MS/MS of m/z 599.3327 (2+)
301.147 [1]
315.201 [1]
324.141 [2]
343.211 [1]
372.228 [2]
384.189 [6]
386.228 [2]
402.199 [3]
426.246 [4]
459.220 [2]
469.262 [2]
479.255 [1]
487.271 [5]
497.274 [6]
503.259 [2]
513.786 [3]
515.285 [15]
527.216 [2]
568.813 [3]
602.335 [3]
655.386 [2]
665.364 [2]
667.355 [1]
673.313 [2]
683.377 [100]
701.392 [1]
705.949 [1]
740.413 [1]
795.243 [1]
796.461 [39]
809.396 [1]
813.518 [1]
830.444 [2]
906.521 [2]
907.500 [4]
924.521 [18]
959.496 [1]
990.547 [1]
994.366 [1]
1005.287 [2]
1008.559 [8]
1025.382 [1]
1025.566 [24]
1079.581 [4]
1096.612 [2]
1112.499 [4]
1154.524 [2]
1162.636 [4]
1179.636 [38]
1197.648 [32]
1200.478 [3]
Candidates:
#1 TATQLPVDGPAK [almost certain]
Elemental formula: C52H88N14O18
Monoisotopic mass: 1196.6401 Da
Cleavages seen: 7 of 11
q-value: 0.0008
Measured neutral mass: 1196.651 Da
Peptide ends: one end was not made by the enzyme
Interpreted peaks: 315.201: y3, 372.228: y4, 683.377: y7, 796.461: y8, 924.521: y9, 1025.566: y10, 1096.612: y11, 402.199: b4, 515.285: b5, 665.364: y7-H2O, 906.521: y9-H2O, 907.500: y9-NH3, 1079.581: y11-NH3, 384.189: b4-H2O, 497.274: b5-H2O, 809.396: b8-NH3, 1197.648: p

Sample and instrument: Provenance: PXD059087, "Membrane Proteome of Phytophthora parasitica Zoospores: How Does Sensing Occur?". Species sampled: Phytophthora nicotianae. The sample: material: zoospore flagella membrane fraction; time: zoospore stage; medium: V8 liquid medium, then 2% water agar for 7 days, zoospores released in water; extract: membrane-enriched (Mem-PER), SDS-PAGE gel band in-gel tryptic digest. Enzyme used for proteolysis: trypsin. Instrument used: timsTOF Pro.